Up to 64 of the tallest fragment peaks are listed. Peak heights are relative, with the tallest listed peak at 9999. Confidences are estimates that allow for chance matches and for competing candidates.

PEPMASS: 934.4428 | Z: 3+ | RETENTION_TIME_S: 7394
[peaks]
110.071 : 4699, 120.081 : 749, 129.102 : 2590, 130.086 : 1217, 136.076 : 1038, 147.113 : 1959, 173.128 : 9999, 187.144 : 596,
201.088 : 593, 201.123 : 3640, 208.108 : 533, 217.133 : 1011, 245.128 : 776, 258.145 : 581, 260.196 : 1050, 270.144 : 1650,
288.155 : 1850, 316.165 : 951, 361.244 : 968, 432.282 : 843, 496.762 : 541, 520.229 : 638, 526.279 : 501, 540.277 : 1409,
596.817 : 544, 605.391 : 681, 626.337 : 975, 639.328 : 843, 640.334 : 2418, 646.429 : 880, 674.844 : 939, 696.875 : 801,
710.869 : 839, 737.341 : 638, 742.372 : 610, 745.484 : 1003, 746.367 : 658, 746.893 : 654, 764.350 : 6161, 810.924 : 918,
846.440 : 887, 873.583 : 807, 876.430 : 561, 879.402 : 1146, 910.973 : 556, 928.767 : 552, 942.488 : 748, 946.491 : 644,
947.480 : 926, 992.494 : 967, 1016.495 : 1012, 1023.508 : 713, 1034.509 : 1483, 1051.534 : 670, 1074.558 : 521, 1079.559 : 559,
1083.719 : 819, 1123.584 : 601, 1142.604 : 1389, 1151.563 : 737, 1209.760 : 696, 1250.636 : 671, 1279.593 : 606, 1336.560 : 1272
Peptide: QPAWRDPLSPFAVGGDDLDPFGC[Carbamidomethyl]QR, 60% or another sequence or form, 40%
Neutral mass: 2800.307 Da
Ion assignments: 120.081 = imm F, 208.108 = b2-18, 316.165 = internal-PFA, 520.229 = y4, 674.844 = b12-18^2, 737.341 = b6-17, 764.350 = y6, 928.767 = p-17^3, 946.491 = b8-18, 947.480 = b8-17, 1034.509 = b9-17, 1051.534 = b9, 1279.593 = y23-18^2, 1336.560 = y12

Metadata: Sample origin: Mus musculus. Enzyme: trypsin. Instrument and fragmentation method: Orbitrap Exploris 480, HCD.